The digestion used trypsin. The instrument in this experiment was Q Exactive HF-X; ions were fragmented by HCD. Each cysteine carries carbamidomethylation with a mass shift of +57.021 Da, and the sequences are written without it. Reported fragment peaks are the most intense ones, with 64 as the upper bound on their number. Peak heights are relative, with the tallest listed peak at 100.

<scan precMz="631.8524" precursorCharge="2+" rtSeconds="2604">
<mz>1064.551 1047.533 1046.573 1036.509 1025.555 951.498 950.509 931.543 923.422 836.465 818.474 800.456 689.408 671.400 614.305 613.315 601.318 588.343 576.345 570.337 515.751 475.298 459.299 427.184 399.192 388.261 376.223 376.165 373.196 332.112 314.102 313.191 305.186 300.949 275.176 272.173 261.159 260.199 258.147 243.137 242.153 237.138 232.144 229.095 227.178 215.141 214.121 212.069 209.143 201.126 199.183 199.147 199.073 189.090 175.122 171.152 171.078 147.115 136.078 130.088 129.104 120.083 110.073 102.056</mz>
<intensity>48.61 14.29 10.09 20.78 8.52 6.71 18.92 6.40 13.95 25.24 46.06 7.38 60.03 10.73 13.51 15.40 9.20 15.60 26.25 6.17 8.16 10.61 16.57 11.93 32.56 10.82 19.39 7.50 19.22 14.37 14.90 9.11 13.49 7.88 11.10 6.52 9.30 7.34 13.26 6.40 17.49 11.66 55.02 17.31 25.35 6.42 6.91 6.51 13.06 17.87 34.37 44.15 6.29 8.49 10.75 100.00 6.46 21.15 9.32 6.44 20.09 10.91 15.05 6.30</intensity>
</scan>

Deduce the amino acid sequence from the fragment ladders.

The 2+ precursor ion, m/z 631.8524, has neutral mass 1261.690 Da.

y series, read from the C-terminus, starting from water plus a proton (19.018):
y1 147.115: +128.097 = K
y2 275.176: +128.061 = Q
y3 388.261: +113.085 = L/I
y4 459.299: +71.038 = A
y5 588.343: +129.044 = E
y7 836.465: +248.122 = tentatively F + T, order unknown
y8 950.509: +114.044 = N
y9 1064.551: +114.042 = N
Interval from the last y ion to the full peptide (MH+): 198.15 = a mass that would fit V + V

For the b series, read from the N-terminus and start from a proton (1.007):
b2 199.147: +198.140 = a mass that would fit V + V
b3 313.191: +114.044 = N

From these steps alone: {198.140}NN{248.122}EALQK. Each L may be isoleucine.

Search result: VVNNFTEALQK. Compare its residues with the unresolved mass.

198.140 = VV (calculated 198.137)
248.122 = FT (calculated 248.116)
Its calculated mass is 1261.667 Da, and the precursor gives 1261.690.

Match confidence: near certain
Matched peaks: 102.056 [imm(E)]; 120.083 [imm(F)]; 129.104 [y1-H2O]; 130.088 [y1-NH3]; 147.115 [y1]; 171.152 [a2]; 199.147 [b2]; 258.147 [y2-NH3]; 275.176 [y2]; 313.191 [b3]; 376.165 [NNF internal]; 388.261 [y3]; 459.299 [y4]; 570.337 [y5-H2O]; 588.343 [y5]; 836.465 [y7]; 950.509 [y8]; 1047.533 [y9-NH3]; 1064.551 [y9]
Further peaks fit a co-eluting peptide: ESDIELTVAGTK, charge 2, m/z 631.83; its peaks: 305.186 [y3]; 332.112 [b3]; 376.223 [y4]; 475.298 [y5]; 576.345 [y6]; 818.474 [y8]